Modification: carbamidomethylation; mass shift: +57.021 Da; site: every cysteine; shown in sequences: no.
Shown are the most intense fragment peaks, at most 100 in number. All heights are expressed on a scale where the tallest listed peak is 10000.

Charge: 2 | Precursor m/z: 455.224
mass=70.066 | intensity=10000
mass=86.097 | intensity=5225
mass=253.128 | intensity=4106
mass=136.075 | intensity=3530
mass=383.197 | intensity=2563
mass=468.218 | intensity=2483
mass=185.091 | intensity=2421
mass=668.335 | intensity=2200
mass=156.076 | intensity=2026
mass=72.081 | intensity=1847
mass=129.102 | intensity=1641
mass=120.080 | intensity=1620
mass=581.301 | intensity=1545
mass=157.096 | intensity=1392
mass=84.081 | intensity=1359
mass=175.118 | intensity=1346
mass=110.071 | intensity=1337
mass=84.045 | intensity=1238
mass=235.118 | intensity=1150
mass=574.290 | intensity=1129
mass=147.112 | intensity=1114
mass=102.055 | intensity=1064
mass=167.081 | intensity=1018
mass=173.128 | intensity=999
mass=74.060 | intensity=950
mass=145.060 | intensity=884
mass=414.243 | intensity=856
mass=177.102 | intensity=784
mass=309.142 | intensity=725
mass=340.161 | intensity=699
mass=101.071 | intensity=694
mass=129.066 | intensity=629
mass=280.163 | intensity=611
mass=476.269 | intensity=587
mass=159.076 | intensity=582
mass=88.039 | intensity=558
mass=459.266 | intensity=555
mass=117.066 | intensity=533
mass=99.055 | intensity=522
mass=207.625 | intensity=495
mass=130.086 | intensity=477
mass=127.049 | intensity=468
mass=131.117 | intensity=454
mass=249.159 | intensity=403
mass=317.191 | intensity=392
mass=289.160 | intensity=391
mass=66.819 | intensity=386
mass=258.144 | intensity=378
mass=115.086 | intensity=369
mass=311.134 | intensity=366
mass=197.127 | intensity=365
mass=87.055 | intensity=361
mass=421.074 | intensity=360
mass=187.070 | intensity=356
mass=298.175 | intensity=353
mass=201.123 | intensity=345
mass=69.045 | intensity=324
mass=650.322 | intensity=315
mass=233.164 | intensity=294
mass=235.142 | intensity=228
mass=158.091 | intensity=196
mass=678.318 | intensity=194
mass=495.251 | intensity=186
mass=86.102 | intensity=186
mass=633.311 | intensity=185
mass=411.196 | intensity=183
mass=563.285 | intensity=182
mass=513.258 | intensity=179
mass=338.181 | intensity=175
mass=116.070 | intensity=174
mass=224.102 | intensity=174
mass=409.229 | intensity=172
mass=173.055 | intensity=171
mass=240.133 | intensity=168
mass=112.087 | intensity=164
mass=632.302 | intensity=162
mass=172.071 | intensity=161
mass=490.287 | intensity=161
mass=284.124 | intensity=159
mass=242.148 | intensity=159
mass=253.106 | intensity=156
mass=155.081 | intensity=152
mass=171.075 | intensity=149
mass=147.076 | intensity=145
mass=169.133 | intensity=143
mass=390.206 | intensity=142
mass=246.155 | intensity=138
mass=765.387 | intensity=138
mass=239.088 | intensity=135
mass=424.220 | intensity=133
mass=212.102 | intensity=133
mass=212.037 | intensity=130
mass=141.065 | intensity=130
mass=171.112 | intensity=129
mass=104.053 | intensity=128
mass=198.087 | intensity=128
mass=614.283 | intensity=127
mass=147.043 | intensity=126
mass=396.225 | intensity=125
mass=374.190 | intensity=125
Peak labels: 156.076 [y1 +H] | 253.128 [y2 +P] | 340.161 [y3 +S] | 411.196 [y4 +A] | 468.218 [y5 +G] | 581.301 [y6 +L] | 668.335 [y7 +S] | 765.387 [y8 +P] | 383.197 [y8++] | 145.060 [b2 +GS] | 235.118 [y2-H2O] | 650.322 [y7-H2O] | 374.190 [y8-H2O++] | 127.049 [b2-H2O] | 224.102 [b3-H2O] | 311.134 [b4-H2O] | 424.220 [b5-H2O] | 117.066 [a2] | 101.071 [internal GA-CO] | 129.066 [internal GA] | 141.065 [internal AS-H2O] | 157.096 [internal SP-CO] | 159.076 [internal AS] | 167.081 [internal SP-H2O] | 171.112 [internal LG] | 173.128 [internal SL-CO] | 185.091 [internal SP] | 201.123 [internal SL] | 240.133 [internal SLG-H2O] | 242.148 [internal LGA] | 258.144 [internal SLG] | 280.163 [internal PSL-H2O] | 298.175 [internal PSL] | 70.066 [imm P] | 86.097 [imm L/I] | 110.071 [imm H]
Best hit: GSPSLGASPH [99%]
PTMs: none | Molecular formula: C38H60N12O14 | Calculated monoisotopic mass: 908.4352 Da | Intensity explained: 59% | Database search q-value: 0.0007 | From protein: Rab11 family-interacting protein 5 (Rab11fip5, Q8R361) | Protein's organism: Mus musculus | Measured neutral mass: 908.433 Da | Cleavage: one end was not made by the enzyme | Residues the ladder does not order: G1-S2

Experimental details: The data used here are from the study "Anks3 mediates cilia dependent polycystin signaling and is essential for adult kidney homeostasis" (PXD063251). Sample from Mus musculus. Experimental condition: strain: Pkd1 flox/flox; Pax8rtTA; TetOCre; material: primary kidney cell culture; extract: anti-Anks3 immunoprecipitate, 75 kDa gel band. Peptides were generated by digestion with trypsin. The mass spectrometer was Q Exactive Plus.